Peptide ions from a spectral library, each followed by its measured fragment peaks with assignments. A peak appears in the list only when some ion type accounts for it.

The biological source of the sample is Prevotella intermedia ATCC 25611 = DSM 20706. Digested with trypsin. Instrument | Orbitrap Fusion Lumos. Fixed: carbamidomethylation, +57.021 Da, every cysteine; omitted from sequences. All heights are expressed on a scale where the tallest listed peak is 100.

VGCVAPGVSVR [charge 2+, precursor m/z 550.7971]
m/z 129.103, I 2.1, ann a2+
m/z 133.044, I 17.3, ann immonium C(cam)
m/z 157.098, I 3.8, ann b2+
m/z 169.098, I 1.0, ann internal AP
m/z 171.114, I 1.6, ann internal VA
m/z 175.120, I 4.1, ann y1+
m/z 190.066, I 1.1, ann internal GC-CO
m/z 218.061, I 7.0, ann internal GC
m/z 226.120, I 13.1, ann internal APG
m/z 232.113, I 10.1, ann internal CV-CO
m/z 260.108, I 7.4, ann internal CV
m/z 289.135, I 7.0, ann a3+
m/z 307.687, I 4.3, ann y6++
m/z 317.130, I 37.2, ann b3+
m/z 325.190, I 8.4, ann internal VAPG
m/z 331.146, I 4.9, ann internal CVA
m/z 343.206, I 1.2, ann y7++
m/z 361.223, I 3.7, ann y3+
m/z 388.168, I 12.2, ann internal GCVA
m/z 388.204, I 3.8, ann a4+
m/z 416.200, I 2.8, ann b4+
m/z 459.243, I 3.3, ann a5+
m/z 472.757, I 1.4, ann y9++
m/z 487.238, I 2.6, ann b5+
m/z 517.314, I 3.8, ann y5+
m/z 597.341, I 2.7, ann y6-NH3+
m/z 614.367, I 100.0, ann y6+
m/z 667.394, I 1.7, ann y7-H2O+
m/z 668.382, I 1.5, ann y7-NH3+
m/z 685.405, I 64.9, ann y7+
m/z 784.474, I 26.5, ann y8+
m/z 944.506, I 3.3, ann y9+
m/z 1001.528, I 8.6, ann y10+
Conf.: firm, 99%

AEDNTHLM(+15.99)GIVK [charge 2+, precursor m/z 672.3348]
m/z 110.071, I 15.4, ann immonium H
m/z 129.102, I 78.5, ann y1-H2O+
m/z 130.086, I 42.0, ann y1-NH3+
m/z 147.113, I 87.7, ann y1+
m/z 173.092, I 39.4, ann a2+
m/z 201.087, I 42.5, ann b2+
m/z 246.181, I 83.8, ann y2+
m/z 416.286, I 23.8, ann y4+
m/z 499.323, I 17.8, ann y5-CH4SO+
m/z 514.782, I 22.9, ann y9++
m/z 531.204, I 14.4, ann b5+
m/z 540.294, I 25.9, ann y10-CH4SO++
m/z 540.797, I 26.0, ann y10-CH4SO++ isotope
m/z 563.321, I 20.1, ann y5+
m/z 572.294, I 32.1, ann y10++
m/z 612.409, I 24.0, ann y6-CH4SO+
m/z 628.305, I 11.5, ann y11-NH3++
m/z 640.335, I 100.0, ann parent-CH4SO++
m/z 663.328, I 28.8, ann parent-H2O++
m/z 663.823, I 34.4, ann parent-NH3++
m/z 668.258, I 15.0, ann b6+
m/z 676.407, I 20.9, ann y6+
m/z 749.465, I 41.6, ann y7-CH4SO+
m/z 753.354, I 14.9, ann a7+
m/z 763.337, I 12.0, ann b7-H2O+
m/z 781.351, I 19.5, ann b7+
m/z 813.463, I 47.9, ann y7+
m/z 914.510, I 17.7, ann y8+
m/z 928.382, I 23.8, ann b8+
m/z 985.403, I 30.5, ann b9+
m/z 1034.487, I 22.1, ann b10-CH4SO+
m/z 1070.489, I 24.1, ann a10+
m/z 1079.588, I 21.7, ann y10-CH4SO+
m/z 1098.486, I 41.7, ann b10+
m/z 1133.558, I 16.1, ann b11-CH4SO+
m/z 1143.578, I 21.1, ann y10+
m/z 1197.555, I 18.1, ann b11+
Conf.: firm, 99%

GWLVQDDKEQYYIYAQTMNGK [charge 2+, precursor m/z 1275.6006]
m/z 129.102, I 10.9, ann y1-H2O+
m/z 136.075, I 10.5, ann immonium Y
m/z 185.164, I 4.6, ann internal LV-CO
m/z 186.123, I 3.8, ann y2-H2O+
m/z 204.134, I 14.0, ann y2+
m/z 213.159, I 5.3, ann internal LV
m/z 216.113, I 13.0, ann a2+
m/z 228.133, I 6.1, ann internal VQ
m/z 235.107, I 4.5, ann internal YA
m/z 244.094, I 4.4, ann internal QD
m/z 244.107, I 100.0, ann b2+
m/z 277.154, I 4.1, ann internal YI
m/z 301.150, I 22.2, ann y3-NH3+
m/z 318.177, I 42.8, ann y3+
m/z 341.218, I 3.9, ann internal LVQ
m/z 343.161, I 4.2, ann internal VQD
m/z 357.191, I 90.6, ann b3+
m/z 359.119, I 6.7, ann internal QDD
m/z 363.166, I 4.6, ann internal YAQ
m/z 428.264, I 3.9, ann a4+
m/z 432.190, I 7.3, ann y4-NH3+
m/z 449.217, I 27.9, ann y4+
m/z 456.259, I 16.7, ann b4+
m/z 464.213, I 4.3, ann internal YAQT
m/z 487.214, I 6.8, ann internal QDDK
m/z 533.238, I 12.6, ann y5-NH3+
m/z 550.264, I 48.0, ann y5+
m/z 584.318, I 4.7, ann b5+
m/z 660.313, I 7.9, ann y6-H2O+
m/z 661.296, I 18.2, ann y6-NH3+
m/z 678.323, I 24.3, ann y6+
m/z 681.820, I 5.8, ann b11++
m/z 699.347, I 5.1, ann b6+
m/z 731.349, I 4.6, ann y7-H2O+
m/z 732.336, I 8.9, ann y7-NH3+
m/z 749.359, I 56.2, ann y7+
m/z 763.352, I 6.5, ann b12++
m/z 894.411, I 4.4, ann y8-H2O+
m/z 895.397, I 12.4, ann y8-NH3+
m/z 912.422, I 70.9, ann y8+
m/z 942.467, I 4.9, ann b8+
m/z 1025.505, I 30.2, ann y9+
m/z 1039.461, I 6.1, ann y17-NH3++
m/z 1053.498, I 10.0, ann b9-H2O+
m/z 1071.505, I 19.9, ann b9+
m/z 1097.507, I 9.8, ann y18++
m/z 1154.050, I 6.3, ann y19++
m/z 1171.547, I 8.0, ann y10-NH3+
m/z 1188.568, I 32.3, ann y10+
m/z 1199.563, I 15.8, ann b10+
m/z 1267.087, I 9.0, ann parent-NH3++
m/z 1334.609, I 6.0, ann y11-NH3+
m/z 1344.610, I 4.2, ann b11-H2O+
m/z 1351.629, I 18.1, ann y11+
m/z 1362.627, I 16.8, ann b11+
m/z 1462.667, I 8.2, ann y12-NH3+
m/z 1479.690, I 10.3, ann y12+
m/z 1525.691, I 14.7, ann b12+
m/z 1591.715, I 4.2, ann y13-NH3+
m/z 1608.729, I 12.9, ann y13+
m/z 1621.749, I 5.2, ann b13-NH3+
m/z 1638.773, I 16.6, ann b13+
m/z 1736.826, I 9.1, ann y14+
m/z 1801.833, I 5.6, ann b14+
m/z 1851.849, I 9.5, ann y15+
m/z 1966.877, I 8.2, ann y16+
Conf.: firm, 99%